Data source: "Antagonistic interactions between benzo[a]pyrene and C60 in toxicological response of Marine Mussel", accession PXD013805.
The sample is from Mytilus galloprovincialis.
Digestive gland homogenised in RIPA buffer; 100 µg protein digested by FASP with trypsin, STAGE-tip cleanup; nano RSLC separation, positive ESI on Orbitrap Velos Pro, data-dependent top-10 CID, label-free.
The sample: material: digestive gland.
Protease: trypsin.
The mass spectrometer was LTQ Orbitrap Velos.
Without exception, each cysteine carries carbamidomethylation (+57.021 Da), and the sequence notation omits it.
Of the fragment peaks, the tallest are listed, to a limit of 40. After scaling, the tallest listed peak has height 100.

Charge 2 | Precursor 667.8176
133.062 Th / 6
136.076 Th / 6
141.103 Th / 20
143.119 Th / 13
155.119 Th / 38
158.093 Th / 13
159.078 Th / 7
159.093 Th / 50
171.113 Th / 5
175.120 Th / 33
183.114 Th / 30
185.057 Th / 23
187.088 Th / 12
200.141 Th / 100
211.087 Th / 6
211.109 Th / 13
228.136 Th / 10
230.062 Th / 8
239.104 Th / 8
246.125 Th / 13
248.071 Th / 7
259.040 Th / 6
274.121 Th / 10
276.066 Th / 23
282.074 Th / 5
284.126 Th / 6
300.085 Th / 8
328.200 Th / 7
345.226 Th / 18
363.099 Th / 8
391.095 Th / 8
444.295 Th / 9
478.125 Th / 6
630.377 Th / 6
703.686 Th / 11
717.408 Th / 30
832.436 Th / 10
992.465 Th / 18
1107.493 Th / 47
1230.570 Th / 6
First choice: NIDCDSWVGIR, probability 99%
Mods: only the fixed ones
Formula: C56H87N17O19S
Matched intensity: 69%
Backbone bonds with an ion: 8 of 10
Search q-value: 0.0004
Protein's organism: Mytilus galloprovincialis
Measured neutral mass: 1333.621 Da
Order taken from the database: N1-I2, G9-I10
Identified fragments: y1 = 175.120, y3 = 345.226, y4 = 444.295, y5 = 630.377, y6 = 717.408, y7 = 832.436, y8 = 992.465, y9 = 1107.493, b2 = 228.136, y1-17 = 158.093, y3-17 = 328.200, b2-17 = 211.109, a2 = 200.141, internal-GI-28 = 143.119, internal-GI = 171.113, internal-SW-28 = 246.125, internal-DC-28 = 248.071, internal-SW = 274.121, internal-DC = 276.066, internal-CDS = 363.099, internal-DCD = 391.095, internal-DCDS = 478.125, immonium W = 159.093